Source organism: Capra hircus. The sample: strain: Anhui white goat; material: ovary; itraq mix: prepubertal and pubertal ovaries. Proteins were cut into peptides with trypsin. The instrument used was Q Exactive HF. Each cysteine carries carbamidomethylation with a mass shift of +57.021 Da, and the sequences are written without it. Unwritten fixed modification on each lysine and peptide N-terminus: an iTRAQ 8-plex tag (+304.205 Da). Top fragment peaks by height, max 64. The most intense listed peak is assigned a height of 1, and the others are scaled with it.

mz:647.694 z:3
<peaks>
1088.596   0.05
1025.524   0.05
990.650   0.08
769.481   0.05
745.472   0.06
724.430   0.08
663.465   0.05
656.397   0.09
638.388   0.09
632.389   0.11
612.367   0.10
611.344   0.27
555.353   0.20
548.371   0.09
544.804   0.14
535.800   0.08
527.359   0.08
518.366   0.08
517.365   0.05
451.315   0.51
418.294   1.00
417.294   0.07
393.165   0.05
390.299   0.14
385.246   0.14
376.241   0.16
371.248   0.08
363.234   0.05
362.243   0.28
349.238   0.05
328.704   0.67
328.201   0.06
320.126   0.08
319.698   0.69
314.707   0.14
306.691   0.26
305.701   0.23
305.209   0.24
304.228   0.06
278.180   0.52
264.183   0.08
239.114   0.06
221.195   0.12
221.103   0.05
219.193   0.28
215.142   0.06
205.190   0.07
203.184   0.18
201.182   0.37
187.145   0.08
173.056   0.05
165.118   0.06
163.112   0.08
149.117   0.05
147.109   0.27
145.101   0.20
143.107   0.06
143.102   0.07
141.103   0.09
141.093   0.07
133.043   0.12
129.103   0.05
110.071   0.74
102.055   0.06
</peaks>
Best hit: LHTLFGDELCK (very strong)
Monoisotopic mass: 1940.0651 Da
Share of listed intensity explained: 60%
Measured neutral mass: 1940.060 Da
Termini: one end was not made by the enzyme
Interpreted peaks: 418.29: b1; 110.07: imm H; 319.70: b3-H2O(2+); 328.70: b3(2+); 278.18: b2(2+); 451.32: y1; 611.34: y2; 305.21: whole tag; 555.35: b2; 376.24: b4-H2O(2+); 390.30: a1; 544.80: b7(2+); 385.25: b4(2+); 133.04: imm C(cam); 638.39: b3-H2O; 656.40: b3; 724.43: y3; 527.36: a2; 535.80: b7-H2O(2+); 102.06: imm E; 239.11: int HT; 1025.52: y6; 221.10: int HT-H2O; 1088.60: b7; 173.06: int GD; 769.48: b4